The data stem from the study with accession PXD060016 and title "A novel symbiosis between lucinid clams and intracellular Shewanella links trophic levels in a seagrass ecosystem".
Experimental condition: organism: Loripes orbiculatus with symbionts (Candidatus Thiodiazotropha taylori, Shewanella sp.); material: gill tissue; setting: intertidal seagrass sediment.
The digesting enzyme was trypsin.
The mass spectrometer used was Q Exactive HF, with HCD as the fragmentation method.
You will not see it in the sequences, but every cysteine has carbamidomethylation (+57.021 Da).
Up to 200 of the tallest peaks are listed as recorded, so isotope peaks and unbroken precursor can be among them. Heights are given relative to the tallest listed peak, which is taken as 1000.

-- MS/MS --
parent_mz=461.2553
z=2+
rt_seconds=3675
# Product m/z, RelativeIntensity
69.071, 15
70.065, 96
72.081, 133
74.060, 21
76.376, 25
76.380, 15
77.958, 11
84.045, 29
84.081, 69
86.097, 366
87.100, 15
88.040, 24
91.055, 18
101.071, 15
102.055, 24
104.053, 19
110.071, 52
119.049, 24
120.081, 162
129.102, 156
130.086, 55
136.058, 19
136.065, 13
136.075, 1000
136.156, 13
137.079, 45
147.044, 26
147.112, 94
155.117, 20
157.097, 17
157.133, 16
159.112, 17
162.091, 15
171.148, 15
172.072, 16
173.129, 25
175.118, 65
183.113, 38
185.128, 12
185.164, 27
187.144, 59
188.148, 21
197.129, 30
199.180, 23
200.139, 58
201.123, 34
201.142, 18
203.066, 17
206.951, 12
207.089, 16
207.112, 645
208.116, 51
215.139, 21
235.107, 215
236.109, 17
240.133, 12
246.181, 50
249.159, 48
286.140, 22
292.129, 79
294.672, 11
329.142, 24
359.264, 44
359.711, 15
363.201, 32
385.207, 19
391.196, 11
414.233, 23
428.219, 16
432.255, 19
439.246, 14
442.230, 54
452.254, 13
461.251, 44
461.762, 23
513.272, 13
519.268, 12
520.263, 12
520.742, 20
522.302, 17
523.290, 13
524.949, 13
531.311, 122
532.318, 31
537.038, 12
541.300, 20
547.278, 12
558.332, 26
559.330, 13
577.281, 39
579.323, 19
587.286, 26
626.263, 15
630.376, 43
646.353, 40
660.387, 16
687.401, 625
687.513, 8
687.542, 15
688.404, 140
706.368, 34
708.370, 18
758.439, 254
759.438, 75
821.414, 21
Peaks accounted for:
V immonium: 72.08
K-NH3 immonium: 84.08
L/I immonium: 86.10
L/I immonium iso1: 87.10
D immonium: 88.04
y1-H2O+: 129.10
y1-NH3+: 130.09
Y immonium: 136.08
Y immonium iso1: 137.08
y1+: 147.11
internal GV: 157.10
a2+: 207.11
a2+ iso1: 208.12
b2+: 235.11
b2+ iso1: 236.11
y2+: 246.18
internal GDI: 286.14
b3+: 292.13
internal GVGD: 329.14
y3+: 359.26
a4+: 363.20
internal VGDI: 385.21
b4+: 391.20
parent++: 461.25
y5+: 531.31
y5+ iso1: 532.32
y6+: 630.38
y7+: 687.40
y7+ iso1: 688.40
y8+: 758.44
y8+ iso1: 759.44
Proposed peptide: YAGVGDIVK
Certainty: very strong
Competing matches: nothing close
Modifications: none; Formula: C42H68N10O13; Matched intensity: 71%; Bonds covered: 7 of 8; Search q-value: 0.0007; Protein match: Large ribosomal subunit protein uL14 (rplN, A0A9E4N5J2); Position in protein: 32-40; Stretches of unproven order: G5-D6